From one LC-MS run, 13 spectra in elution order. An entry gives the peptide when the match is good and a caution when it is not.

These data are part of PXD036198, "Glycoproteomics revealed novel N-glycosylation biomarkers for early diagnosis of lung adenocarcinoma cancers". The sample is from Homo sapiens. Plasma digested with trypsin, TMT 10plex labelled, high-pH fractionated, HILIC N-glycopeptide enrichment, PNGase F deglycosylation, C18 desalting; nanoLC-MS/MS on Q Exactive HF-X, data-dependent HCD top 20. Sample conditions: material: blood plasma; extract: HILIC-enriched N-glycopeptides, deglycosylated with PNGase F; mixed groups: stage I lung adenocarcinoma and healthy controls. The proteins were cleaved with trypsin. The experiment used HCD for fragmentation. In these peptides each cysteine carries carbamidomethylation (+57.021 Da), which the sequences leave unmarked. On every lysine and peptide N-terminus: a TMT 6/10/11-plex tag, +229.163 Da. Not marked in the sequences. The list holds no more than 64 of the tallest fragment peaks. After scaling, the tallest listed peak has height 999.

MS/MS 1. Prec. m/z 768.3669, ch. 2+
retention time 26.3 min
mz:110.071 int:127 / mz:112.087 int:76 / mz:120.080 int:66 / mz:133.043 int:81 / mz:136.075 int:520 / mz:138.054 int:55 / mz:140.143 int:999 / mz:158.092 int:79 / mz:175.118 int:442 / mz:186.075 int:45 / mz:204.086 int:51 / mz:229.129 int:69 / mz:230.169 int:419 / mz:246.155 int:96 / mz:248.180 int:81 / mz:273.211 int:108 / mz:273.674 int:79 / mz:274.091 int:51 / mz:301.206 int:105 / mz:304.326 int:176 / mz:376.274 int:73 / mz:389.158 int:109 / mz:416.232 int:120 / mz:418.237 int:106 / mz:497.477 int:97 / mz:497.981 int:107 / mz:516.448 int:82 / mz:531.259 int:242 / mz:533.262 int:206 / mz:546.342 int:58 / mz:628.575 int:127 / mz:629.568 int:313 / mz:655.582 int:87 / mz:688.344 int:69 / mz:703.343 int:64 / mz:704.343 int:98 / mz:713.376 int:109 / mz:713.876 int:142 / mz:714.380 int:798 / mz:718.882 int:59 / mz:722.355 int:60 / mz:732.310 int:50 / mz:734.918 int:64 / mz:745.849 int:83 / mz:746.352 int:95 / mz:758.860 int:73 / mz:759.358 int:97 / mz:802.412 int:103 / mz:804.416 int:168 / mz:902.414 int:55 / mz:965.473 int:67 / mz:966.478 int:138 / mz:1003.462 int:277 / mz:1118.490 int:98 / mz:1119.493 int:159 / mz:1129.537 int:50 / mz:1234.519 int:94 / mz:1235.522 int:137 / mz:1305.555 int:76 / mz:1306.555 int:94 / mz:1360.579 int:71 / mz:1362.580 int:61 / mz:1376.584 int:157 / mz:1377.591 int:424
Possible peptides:
#1 AQDSATYYCAR as its M+1 isotope (85%)
#2 ADQSATYYCAR as its M+1 isotope (15%)
The peaks leave doubt about the order of one residue pair.
Calculated mass: 1533.7085 Da
Intensity explained: 29%
Order taken from the database: Q2-T6
Matched peaks for the first candidate: 112.09 (imm R-NH3), 133.04 (imm C(cam)), 136.08 (imm Y), 158.09 (y1-NH3), 175.12 (y1), 229.13 (y2-NH3), 230.17 (intact tag), 246.16 (y2), 273.21 (a1), 301.21 (b1), 389.16 (y3-NH3), 732.31 (y5), 758.86 (parent-H2O 2+), 759.36 (parent-NH3 2+), 966.48 (b7), 1129.54 (b8), 1234.52 (y10), 1235.52 (y10 iso1), 1360.58 (b10)

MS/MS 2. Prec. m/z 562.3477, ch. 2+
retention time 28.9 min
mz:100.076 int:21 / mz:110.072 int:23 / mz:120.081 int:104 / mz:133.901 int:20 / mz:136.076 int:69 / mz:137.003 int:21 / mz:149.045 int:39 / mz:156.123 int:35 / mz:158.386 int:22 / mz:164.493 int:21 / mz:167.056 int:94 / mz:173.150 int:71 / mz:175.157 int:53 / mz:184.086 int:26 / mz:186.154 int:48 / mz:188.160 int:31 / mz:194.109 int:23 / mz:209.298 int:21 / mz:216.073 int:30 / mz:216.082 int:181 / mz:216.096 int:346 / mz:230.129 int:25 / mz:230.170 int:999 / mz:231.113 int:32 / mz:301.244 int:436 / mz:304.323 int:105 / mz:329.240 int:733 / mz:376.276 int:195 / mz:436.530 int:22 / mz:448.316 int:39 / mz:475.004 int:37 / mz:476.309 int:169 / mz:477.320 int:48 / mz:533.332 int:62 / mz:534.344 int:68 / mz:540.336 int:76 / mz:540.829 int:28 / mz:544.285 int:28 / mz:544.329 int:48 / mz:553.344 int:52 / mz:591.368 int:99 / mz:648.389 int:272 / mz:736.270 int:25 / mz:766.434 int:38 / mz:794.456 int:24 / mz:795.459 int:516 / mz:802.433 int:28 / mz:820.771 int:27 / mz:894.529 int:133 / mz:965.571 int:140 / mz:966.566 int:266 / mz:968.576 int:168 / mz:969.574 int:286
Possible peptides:
#1 VFGGGTK (99%)
Calculated mass: 1122.6803 Da
Precursor mass error: +0.5 ppm
Intensity explained: 58%
Order taken from the database: none
Matched peaks: 120.08 (imm F), 230.17 (intact tag), 301.24 (a1), 329.24 (b1), 376.28 (y1), 448.32 (a2), 476.31 (b2), 477.32 (y2), 533.33 (b3), 534.34 (y3), 553.34 (parent-H2O 2+), 591.37 (y4), 648.39 (y5), 795.46 (y6)

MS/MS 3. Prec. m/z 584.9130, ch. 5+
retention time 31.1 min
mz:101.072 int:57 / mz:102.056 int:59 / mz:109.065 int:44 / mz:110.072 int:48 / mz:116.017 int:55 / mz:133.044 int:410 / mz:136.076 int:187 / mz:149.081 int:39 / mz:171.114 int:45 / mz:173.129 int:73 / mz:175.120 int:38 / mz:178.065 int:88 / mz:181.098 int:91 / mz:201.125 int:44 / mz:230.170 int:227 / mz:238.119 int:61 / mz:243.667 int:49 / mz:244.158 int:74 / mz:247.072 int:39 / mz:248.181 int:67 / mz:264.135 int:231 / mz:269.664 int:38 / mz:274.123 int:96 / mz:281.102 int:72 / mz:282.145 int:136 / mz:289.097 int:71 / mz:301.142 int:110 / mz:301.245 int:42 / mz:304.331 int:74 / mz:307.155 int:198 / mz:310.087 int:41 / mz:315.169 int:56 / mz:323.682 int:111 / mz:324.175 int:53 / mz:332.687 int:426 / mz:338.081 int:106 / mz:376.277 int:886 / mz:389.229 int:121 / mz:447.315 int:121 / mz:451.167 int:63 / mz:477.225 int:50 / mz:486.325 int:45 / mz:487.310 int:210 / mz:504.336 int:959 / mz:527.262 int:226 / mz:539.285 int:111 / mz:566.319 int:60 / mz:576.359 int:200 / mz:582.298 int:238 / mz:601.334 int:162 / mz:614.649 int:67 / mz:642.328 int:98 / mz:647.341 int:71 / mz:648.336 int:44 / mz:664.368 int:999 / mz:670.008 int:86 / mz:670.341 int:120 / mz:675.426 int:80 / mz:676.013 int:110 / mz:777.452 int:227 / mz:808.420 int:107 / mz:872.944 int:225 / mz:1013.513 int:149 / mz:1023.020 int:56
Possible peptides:
#1 CHPGYKPTTDEPTTVICQK as its M+1 isotope (99%)
Calculated mass: 2918.5239 Da
Intensity explained: 72%
Order taken from the database: C1-H2, P3-K6, P7-D10, T14-V15
Matched peaks: 101.07 (imm Q), 102.06 (imm E), 110.07 (imm H), 133.04 (imm C(cam)), 136.08 (imm Y), 173.13 (internal TV-CO), 201.13 (internal TV), 230.17 (intact tag), 244.16 (y2-NH3 2+), 264.14 (b2 2+), 274.12 (internal IC), 289.10 (internal CQ), 324.18 (y3-NH3 2+), 332.69 (y3 2+), 376.28 (y1), 389.23 (y4 2+), 486.33 (y2-H2O), 487.31 (y2-NH3), 504.34 (y2), 527.26 (b2), 539.29 (b10 3+), 582.30 (b11 3+), 601.33 (b6 2+), 614.65 (b12 3+), 647.34 (y3-NH3), 648.34 (b13 3+), 664.37 (y3), 777.45 (y4), 808.42 (b10 2+), 872.94 (b11 2+), 1013.51 (b14-H2O 2+)

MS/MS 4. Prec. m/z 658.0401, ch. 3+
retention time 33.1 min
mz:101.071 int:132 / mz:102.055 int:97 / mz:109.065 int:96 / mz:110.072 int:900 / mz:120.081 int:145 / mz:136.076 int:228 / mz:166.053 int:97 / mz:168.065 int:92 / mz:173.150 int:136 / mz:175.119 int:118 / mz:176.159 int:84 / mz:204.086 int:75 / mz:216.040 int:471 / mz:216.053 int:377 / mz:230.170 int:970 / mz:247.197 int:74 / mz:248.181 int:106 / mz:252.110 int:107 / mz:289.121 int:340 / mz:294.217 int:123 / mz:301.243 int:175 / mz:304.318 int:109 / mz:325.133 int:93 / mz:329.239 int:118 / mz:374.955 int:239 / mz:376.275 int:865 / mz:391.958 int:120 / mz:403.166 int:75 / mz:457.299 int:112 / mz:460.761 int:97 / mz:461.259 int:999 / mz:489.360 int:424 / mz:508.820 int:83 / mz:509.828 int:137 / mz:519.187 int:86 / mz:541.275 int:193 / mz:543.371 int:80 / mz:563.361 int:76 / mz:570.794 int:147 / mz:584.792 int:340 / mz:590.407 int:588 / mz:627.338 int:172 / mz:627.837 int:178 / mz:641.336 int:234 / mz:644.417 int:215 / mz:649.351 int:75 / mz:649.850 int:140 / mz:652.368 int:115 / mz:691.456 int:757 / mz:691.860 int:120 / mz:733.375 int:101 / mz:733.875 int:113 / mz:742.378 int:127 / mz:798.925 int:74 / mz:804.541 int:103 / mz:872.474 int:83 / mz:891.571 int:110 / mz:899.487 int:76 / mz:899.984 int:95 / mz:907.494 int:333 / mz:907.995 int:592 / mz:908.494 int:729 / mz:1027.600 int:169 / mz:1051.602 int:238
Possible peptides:
#1 KCGN(deam)CSLTTLK as its M+2 isotope (85%)
Calculated mass: 1969.0945 Da
Intensity explained: 28%
Order taken from the database: C2-N4
Matched peaks: 230.17 (intact tag), 294.22 (b1 2+), 376.28 (y1), 489.36 (y2), 590.41 (y3), 691.46 (y4), 804.54 (y5), 891.57 (y6), 1051.60 (y7)

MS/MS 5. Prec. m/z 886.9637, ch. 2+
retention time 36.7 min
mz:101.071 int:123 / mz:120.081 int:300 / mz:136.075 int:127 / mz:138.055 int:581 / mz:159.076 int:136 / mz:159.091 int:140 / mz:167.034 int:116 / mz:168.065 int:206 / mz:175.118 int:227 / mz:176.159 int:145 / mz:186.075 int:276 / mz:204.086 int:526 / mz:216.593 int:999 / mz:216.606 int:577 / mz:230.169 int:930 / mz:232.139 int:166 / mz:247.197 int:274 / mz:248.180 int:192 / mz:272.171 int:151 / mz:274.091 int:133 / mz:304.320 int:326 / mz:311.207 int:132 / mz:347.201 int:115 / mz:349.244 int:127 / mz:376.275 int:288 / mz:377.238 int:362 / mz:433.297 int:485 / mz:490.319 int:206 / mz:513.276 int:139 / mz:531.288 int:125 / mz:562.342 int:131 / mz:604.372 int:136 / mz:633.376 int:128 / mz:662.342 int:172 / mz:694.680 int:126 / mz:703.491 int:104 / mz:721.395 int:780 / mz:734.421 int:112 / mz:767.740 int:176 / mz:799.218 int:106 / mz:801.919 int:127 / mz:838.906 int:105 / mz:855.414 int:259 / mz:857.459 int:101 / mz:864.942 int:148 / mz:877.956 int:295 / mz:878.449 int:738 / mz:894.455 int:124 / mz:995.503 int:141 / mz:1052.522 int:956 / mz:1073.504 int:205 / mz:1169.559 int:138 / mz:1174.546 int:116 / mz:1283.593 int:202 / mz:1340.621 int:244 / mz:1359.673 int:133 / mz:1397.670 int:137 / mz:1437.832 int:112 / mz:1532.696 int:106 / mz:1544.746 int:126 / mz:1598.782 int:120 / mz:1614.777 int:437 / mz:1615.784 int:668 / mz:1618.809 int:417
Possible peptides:
#1 FLNN(deam)GTCTAEGK as its M+2 isotope (85%)
Calculated mass: 1769.9024 Da
Intensity explained: 26%
Order taken from the database: N3-N4
Matched peaks: 120.08 (imm F), 230.17 (intact tag), 349.24 (a1), 376.28 (y1), 377.24 (b1), 433.30 (y2), 490.32 (b2), 562.34 (y3), 633.38 (y4), 734.42 (y5), 894.46 (y6), 995.50 (y7), 1052.52 (y8)

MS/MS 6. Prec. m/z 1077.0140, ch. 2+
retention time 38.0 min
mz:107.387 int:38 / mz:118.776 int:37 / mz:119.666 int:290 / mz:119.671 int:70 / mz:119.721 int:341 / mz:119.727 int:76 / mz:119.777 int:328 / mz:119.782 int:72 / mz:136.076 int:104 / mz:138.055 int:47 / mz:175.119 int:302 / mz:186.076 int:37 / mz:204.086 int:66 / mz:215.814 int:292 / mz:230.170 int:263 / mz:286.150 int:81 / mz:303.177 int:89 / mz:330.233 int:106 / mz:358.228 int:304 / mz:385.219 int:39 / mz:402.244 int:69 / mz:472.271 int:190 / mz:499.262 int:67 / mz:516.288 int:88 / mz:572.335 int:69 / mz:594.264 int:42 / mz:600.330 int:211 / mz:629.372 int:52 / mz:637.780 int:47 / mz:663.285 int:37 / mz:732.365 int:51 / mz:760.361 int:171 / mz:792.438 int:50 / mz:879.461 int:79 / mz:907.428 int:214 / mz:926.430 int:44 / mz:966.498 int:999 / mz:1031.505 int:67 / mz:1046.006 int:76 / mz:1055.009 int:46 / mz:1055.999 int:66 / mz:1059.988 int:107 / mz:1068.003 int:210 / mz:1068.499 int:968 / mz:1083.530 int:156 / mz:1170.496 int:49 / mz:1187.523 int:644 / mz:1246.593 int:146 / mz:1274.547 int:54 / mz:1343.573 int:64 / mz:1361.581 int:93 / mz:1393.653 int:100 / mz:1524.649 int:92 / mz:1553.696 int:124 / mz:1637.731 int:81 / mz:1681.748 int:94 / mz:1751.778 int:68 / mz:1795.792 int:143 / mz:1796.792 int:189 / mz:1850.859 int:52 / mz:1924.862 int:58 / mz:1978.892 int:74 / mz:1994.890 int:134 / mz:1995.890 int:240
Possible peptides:
#1 QNQCFYN(deam)SSYLNVQR as its M+2 isotope (85%)
Calculated mass: 2150.0054 Da
Intensity explained: 37%
Order taken from the database: Y6-N7
Matched peaks: 136.08 (imm Y), 175.12 (y1), 230.17 (intact tag), 286.15 (y2-NH3), 303.18 (y2), 330.23 (a1), 358.23 (b1), 385.22 (y3-NH3), 402.24 (y3), 472.27 (b2), 499.26 (y4-NH3), 516.29 (y4), 572.34 (a3), 600.33 (b3), 629.37 (y5), 732.37 (a4), 760.36 (b4), 792.44 (y6), 879.46 (y7), 907.43 (b5), 966.50 (y8)

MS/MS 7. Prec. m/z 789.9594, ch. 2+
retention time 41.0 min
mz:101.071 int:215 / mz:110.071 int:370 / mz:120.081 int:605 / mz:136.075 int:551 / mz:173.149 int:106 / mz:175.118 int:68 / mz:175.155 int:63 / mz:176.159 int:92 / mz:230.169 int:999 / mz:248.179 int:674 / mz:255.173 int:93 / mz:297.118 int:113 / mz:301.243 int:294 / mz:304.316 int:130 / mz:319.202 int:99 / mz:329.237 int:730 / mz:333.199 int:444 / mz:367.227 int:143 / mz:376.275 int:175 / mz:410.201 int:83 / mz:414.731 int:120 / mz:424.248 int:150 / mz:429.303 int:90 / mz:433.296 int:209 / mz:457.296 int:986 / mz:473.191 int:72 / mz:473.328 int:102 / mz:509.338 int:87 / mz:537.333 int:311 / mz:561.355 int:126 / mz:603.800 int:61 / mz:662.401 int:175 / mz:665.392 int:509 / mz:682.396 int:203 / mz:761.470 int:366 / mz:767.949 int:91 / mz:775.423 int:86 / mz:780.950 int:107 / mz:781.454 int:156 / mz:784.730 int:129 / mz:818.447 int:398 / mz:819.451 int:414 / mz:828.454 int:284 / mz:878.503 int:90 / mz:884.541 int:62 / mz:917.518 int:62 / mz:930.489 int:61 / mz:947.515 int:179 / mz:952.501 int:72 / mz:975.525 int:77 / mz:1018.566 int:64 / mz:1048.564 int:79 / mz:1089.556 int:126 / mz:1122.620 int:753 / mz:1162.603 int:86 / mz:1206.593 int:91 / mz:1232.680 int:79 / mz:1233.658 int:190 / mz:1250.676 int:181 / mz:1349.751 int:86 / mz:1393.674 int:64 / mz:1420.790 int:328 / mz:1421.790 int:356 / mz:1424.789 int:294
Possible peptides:
#1 VQTAHFKMR as its M+3 isotope (85%)
Calculated mass: 1574.9121 Da
Intensity explained: 30%
Order taken from the database: A4-M8
Matched peaks: 101.07 (imm Q), 110.07 (imm H), 120.08 (imm F), 175.12 (y1), 230.17 (intact tag), 301.24 (a1), 329.24 (b1), 429.30 (a2), 457.30 (b2), 1018.57 (y6)

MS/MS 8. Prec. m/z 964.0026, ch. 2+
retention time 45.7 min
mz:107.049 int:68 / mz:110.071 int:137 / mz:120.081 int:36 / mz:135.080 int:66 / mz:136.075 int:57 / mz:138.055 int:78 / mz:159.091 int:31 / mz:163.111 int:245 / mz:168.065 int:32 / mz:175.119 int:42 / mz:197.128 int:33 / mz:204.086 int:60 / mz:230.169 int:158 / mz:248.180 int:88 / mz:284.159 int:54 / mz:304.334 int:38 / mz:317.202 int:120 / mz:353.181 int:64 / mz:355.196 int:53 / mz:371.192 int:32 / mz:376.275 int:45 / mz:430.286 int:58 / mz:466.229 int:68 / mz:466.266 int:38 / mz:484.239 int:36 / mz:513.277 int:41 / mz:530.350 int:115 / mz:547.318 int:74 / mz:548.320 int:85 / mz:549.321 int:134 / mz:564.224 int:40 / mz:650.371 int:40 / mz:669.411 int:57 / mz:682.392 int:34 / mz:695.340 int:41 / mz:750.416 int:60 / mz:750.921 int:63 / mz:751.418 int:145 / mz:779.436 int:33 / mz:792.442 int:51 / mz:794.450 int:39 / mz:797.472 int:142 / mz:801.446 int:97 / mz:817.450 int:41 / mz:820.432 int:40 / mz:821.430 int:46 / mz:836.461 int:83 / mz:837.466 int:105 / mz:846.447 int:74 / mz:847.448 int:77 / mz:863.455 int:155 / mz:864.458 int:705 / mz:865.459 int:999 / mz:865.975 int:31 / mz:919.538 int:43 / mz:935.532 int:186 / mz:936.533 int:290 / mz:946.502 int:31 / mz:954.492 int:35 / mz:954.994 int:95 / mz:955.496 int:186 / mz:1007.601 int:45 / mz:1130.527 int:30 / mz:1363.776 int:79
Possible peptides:
#1 SPVGVQPILNEHTFC (70%)
Matched peaks: 110.07 (imm H), 120.08 (imm F), 230.17 (intact tag), 317.20 (b1), 564.22 (y4), 669.41 (b5), 750.92 (b12 2+), 792.44 (b13-H2O 2+), 797.47 (b6), 801.45 (b13 2+), 865.98 (b14-H2O 2+), 954.99 (parent-H2O 2+), 955.50 (parent-H2O 2+ iso1), 1007.60 (b8), 1130.53 (y9), 1363.78 (b11)

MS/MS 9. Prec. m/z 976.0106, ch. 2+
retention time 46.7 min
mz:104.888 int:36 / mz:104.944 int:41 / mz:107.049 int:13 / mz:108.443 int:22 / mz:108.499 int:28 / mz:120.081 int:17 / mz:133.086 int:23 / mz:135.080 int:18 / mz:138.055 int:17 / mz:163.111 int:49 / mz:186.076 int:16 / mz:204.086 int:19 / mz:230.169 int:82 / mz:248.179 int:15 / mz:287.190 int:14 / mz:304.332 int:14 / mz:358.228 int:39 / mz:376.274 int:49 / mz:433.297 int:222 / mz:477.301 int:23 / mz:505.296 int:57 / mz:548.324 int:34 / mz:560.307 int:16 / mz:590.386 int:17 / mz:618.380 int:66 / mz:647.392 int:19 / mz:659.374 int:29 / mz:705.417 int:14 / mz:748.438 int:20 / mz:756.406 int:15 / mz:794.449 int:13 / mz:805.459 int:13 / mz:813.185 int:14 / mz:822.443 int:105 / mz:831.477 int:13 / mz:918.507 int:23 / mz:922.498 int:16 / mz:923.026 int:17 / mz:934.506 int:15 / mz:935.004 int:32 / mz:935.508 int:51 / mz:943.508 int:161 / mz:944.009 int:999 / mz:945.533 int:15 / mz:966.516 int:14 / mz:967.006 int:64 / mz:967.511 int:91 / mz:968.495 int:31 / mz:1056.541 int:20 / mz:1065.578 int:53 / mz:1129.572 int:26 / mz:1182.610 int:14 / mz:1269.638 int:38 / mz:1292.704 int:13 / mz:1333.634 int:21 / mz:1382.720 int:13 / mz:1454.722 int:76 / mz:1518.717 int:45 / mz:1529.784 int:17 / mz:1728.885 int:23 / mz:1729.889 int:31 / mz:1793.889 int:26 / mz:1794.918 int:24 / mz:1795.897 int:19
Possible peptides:
#1 GAFISN(deam)FSM(ox)TVDGK as its M+2 isotope (85%)
Calculated mass: 1948.0018 Da
Intensity explained: 28%
Order taken from the database: S8-M9
Matched peaks: 120.08 (imm F), 230.17 (intact tag), 287.19 (b1), 358.23 (b2), 376.27 (y1), 433.30 (y2), 477.30 (a3), 505.30 (b3), 548.32 (y3), 590.39 (a4), 618.38 (b4), 647.39 (y4), 705.42 (b5), 748.44 (y5), 831.48 (y6-CH4SO), 918.51 (y7-CH4SO), 967.51 (b7), 1065.58 (y8-CH4SO), 1129.57 (y8)

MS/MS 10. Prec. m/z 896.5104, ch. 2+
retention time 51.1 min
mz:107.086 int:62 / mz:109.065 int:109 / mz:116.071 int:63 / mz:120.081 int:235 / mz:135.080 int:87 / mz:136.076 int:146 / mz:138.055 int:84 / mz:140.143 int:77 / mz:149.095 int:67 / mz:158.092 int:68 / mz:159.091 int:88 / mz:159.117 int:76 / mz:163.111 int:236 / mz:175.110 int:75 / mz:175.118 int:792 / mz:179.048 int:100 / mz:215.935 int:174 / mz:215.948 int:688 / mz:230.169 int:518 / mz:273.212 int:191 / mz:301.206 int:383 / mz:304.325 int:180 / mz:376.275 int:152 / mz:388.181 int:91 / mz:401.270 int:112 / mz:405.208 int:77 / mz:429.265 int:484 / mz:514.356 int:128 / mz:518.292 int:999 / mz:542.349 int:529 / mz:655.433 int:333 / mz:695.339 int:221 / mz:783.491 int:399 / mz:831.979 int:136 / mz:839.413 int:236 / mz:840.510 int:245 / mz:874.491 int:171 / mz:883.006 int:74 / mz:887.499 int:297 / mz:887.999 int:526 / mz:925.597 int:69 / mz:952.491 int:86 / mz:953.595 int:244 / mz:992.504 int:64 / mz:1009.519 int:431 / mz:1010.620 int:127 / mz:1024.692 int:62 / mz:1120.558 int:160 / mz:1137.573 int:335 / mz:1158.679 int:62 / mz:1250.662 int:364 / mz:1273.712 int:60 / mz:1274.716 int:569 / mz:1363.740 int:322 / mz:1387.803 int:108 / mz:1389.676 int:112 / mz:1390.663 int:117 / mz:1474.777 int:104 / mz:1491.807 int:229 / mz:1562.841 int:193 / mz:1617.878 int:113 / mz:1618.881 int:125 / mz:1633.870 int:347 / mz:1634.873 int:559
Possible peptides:
#1 AQLLQGLGFN(deam)LTER as its M+2 isotope (70%)
#2 AQLLQGLGFNLTER as its M+3 isotope (20%)
A deamidated peptide is hard to tell from a heavier isotope of the unmodified one.
Matched peaks for the first candidate: 120.08 (imm F), 158.09 (y1-NH3), 175.12 (y1), 230.17 (intact tag), 273.21 (a1), 301.21 (b1), 388.18 (y3-NH3), 401.27 (a2), 405.21 (y3), 429.27 (b2), 514.36 (a3), 518.29 (y4), 542.35 (b3), 655.43 (b4), 783.49 (b5), 840.51 (b6), 925.60 (a7), 953.60 (b7), 1010.62 (b8)

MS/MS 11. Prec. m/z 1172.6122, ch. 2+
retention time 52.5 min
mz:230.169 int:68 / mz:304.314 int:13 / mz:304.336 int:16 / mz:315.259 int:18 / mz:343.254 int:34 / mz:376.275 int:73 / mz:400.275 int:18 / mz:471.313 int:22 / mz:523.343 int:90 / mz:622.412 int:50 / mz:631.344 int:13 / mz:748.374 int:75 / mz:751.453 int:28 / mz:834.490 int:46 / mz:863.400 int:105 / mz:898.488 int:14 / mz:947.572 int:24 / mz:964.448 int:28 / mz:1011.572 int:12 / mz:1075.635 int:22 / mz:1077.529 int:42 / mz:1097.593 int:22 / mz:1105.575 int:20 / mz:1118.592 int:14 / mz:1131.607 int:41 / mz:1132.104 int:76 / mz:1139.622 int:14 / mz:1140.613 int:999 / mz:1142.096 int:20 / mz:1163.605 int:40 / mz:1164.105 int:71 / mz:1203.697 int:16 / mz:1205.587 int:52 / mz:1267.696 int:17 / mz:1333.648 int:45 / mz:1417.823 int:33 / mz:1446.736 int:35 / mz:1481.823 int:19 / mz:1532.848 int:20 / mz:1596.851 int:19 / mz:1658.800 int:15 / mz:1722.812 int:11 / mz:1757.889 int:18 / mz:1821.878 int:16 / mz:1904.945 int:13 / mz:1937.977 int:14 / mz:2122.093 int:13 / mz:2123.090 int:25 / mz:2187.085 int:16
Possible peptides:
#1 LGACN(deam)DTLQQLM(ox)EVFK as its M+2 isotope (80%)
#2 LGACNDTLQQLM(ox)EVFK as its M+3 isotope (10%)
A deamidated peptide is hard to tell from a heavier isotope of the unmodified one.
Matched peaks for the first candidate: 230.17 (intact tag), 315.26 (a1), 343.25 (b1), 376.28 (y1), 400.28 (b2), 471.31 (b3), 523.34 (y2), 622.41 (y3), 631.34 (b4), 751.45 (y4), 834.49 (y5-CH4SO), 898.49 (y5), 947.57 (y6-CH4SO), 1011.57 (y6), 1075.64 (y7-CH4SO), 1139.62 (y7), 1203.70 (y8-CH4SO), 1267.70 (y8), 1417.82 (y10-CH4SO), 1481.82 (y10), 1532.85 (y11-CH4SO), 1596.85 (y11)

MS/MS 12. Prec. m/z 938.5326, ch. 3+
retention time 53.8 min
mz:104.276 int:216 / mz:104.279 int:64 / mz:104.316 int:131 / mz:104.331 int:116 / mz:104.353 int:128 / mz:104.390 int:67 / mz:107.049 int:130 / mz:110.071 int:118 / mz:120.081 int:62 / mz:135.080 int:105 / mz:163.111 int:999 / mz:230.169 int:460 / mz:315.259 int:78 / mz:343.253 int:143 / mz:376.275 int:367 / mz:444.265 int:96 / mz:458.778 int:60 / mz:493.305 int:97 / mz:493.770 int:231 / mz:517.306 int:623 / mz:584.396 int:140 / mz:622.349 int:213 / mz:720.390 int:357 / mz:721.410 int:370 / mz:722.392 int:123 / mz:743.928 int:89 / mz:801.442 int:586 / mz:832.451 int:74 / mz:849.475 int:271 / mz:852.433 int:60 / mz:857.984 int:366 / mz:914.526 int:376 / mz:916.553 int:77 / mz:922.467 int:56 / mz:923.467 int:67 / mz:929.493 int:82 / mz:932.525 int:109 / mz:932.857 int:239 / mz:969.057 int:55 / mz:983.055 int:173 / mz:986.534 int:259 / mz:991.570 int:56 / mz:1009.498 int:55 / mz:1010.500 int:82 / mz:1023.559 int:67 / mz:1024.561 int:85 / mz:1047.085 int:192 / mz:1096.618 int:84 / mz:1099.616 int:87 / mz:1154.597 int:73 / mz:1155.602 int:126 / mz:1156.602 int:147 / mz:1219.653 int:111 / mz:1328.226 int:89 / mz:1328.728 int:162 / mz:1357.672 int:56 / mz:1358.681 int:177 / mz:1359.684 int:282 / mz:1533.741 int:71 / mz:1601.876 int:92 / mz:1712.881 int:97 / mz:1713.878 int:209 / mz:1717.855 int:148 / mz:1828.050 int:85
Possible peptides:
#1 VDKDLQSLEDILHQVEN(deam)K as its M+2 isotope (50%)
#2 VDKDLQSLEDILHQVENK as its M+3 isotope (40%)
A deamidated peptide is hard to tell from a heavier isotope of the unmodified one.
Matched peaks for the first candidate: 110.07 (imm H), 230.17 (intact tag), 376.28 (y1), 444.27 (b2), 458.78 (b4 2+), 743.93 (b9 2+), 801.44 (b10 2+), 849.48 (b11-NH3 2+), 857.98 (b11 2+), 914.53 (b12 2+), 916.55 (b4), 983.06 (b13 2+), 1047.09 (b14 2+), 1096.62 (b15 2+), 1601.88 (b10), 1828.05 (b12)

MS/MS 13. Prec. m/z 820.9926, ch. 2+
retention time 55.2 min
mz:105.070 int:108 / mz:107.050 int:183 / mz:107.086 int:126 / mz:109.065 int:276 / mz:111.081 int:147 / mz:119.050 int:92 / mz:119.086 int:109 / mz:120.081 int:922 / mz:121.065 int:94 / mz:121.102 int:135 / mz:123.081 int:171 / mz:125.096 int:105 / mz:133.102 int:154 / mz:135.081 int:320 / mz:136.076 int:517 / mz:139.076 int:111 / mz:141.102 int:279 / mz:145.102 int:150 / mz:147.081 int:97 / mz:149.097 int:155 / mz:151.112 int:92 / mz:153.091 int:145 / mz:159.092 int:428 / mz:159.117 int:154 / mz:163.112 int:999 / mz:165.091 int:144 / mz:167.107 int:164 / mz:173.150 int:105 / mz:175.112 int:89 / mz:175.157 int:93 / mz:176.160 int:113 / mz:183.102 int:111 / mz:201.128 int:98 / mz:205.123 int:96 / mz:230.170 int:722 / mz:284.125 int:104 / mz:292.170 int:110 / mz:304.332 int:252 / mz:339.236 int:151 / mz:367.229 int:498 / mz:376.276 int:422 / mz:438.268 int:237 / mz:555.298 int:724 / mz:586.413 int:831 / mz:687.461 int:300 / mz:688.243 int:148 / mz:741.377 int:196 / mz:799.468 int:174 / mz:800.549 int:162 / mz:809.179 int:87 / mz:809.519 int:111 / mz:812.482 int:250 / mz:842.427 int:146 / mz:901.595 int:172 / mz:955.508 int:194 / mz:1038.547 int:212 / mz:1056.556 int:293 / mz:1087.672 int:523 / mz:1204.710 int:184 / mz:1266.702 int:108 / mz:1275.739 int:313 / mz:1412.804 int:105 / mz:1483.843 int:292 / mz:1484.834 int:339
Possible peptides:
#1 HANWTLTPLK as its M+2 isotope (98%)
Calculated mass: 1637.9659 Da
Intensity explained: 29%
Order taken from the database: P8-L9
Matched peaks: 159.09 (imm W), 230.17 (intact tag), 339.24 (a1), 367.23 (b1), 376.28 (y1), 438.27 (b2), 586.41 (y3), 687.46 (y4), 800.55 (y5), 901.60 (y6), 1087.67 (y7)